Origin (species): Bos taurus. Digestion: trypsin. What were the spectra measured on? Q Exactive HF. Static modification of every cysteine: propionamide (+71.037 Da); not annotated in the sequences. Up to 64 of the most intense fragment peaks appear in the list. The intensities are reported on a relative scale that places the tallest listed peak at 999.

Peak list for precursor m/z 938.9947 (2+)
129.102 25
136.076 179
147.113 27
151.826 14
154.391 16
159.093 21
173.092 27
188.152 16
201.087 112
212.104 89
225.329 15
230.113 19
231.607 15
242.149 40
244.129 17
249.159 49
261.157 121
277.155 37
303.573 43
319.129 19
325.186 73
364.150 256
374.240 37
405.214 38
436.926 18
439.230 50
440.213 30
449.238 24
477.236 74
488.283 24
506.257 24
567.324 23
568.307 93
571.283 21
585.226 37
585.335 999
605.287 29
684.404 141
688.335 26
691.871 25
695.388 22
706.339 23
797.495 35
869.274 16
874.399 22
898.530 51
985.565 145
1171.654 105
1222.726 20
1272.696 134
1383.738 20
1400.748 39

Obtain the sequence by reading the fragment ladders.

Precursor m/z = 938.9947, charge = 2+, neutral mass = 1875.975 Da.

y-ion ladder, read starting at the C-terminus, from H2O plus a proton (19.018):
y1 147.113: +128.095 = K
y2 261.157: +114.044 = N
y3 374.240: +113.083 = L/I
y4 488.283: +114.043 = N
y5 585.335: +97.052 = P
y6 684.404: +99.069 = V
y7 797.495: +113.091 = L/I
y8 898.530: +101.035 = T
y9 985.565: +87.035 = S
y10 1171.654: +186.089 = W
y11 1272.696: +101.042 = T
y12 1400.748: +128.052 = Q
From the last y ion to the whole peptide (MH+): 476.23 = a gap of unknown composition

b-ion series, N-terminus onward, starting at 1.007 (a proton):
b2 201.087: +200.080 = a gap that may be A + E (this step gives no order)
b3 364.150: +163.063 = Y
b4 477.236: +113.086 = L/I
b5 605.287: +128.051 = Q
b6 706.339: +101.052 = T

That gives {200.080}YLQTWSTLVPNLNK; these steps do not settle the rest. Any L could be I.

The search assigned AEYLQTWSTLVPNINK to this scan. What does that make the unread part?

AE accounts for the 200.080 gap (calc. 200.080).
Peptide mass: 1875.973 Da (calculated).

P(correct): 0.99
Matched peaks:
* 129.102 = y1-H2O
* 136.076 = immonium Y
* 147.113 = y1
* 159.093 = immonium W
* 173.092 = a2
* 201.087 = b2
* 212.104 = int PN
* 230.113 = int QT
* 242.149 = int LQ
* 244.129 = y2-NH3
* 249.159 = int YL-CO
* 261.157 = y2
* 277.155 = int YL
* 325.186 = int PNI
* 364.150 = b3
* 374.240 = y3
* 405.214 = int YLQ
* 439.230 = int PNIN
* 449.238 = a4
* 477.236 = b4
* 488.283 = y4
* 506.257 = int YLQT
* 568.307 = y5-NH3
* 585.335 = y5
* 605.287 = b5
* 684.404 = y6
* 688.335 = b6-H2O
* 691.871 = y12-H2O++
* 706.339 = b6
* 797.495 = y7
* 898.530 = y8
* 985.565 = y9
* 1171.654 = y10
* 1272.696 = y11
* 1383.738 = y12-NH3
* 1400.748 = y12